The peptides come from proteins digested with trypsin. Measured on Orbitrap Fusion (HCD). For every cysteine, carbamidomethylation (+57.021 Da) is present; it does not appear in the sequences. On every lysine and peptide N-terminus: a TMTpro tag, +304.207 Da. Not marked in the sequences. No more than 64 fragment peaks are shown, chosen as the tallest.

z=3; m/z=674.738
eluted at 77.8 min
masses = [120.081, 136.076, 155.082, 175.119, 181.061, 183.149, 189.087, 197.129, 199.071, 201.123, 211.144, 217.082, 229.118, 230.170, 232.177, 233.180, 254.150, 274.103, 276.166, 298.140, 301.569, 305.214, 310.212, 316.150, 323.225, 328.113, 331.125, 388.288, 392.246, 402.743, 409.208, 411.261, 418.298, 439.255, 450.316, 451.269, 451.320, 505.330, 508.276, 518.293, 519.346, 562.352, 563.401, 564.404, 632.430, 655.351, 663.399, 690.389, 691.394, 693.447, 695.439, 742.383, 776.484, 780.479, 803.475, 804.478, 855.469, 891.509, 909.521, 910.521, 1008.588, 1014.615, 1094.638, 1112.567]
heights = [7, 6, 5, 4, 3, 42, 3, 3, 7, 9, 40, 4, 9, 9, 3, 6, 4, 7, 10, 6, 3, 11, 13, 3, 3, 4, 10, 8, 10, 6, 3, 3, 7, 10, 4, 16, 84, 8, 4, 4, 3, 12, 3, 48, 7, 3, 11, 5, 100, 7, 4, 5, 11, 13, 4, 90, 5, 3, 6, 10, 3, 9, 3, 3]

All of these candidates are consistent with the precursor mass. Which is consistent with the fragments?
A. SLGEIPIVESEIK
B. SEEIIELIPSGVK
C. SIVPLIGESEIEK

Final answer: A, SLGEIPIVESEIK. b and y ions matched in the spectrum: 12 for A, 2 for B and 5 for C.

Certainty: secure, 99%
Peaks accounted for: 691.394 -> b4; 804.478 -> b5; 451.320 -> y1; 564.404 -> y2; 183.149 -> internal-IP-CO; 211.144 -> internal-IP; 310.212 -> internal-PIV; 780.479 -> y4; 562.352 -> b3; 305.214 -> whole tag; 663.399 -> a4; 776.484 -> a5; 392.246 -> b1; 439.255 -> internal-PIVE; 229.118 -> internal-VE; 1014.615 -> b7; 201.123 -> internal-VE-CO; 505.330 -> b2; 693.447 -> y3; 199.071 -> internal-ES-H2O; 298.140 -> internal-VES-H2O; 909.521 -> y5; 217.082 -> internal-ES; 891.509 -> y5-H2O; 1008.588 -> y6; 189.087 -> internal-ES-CO; 316.150 -> internal-VES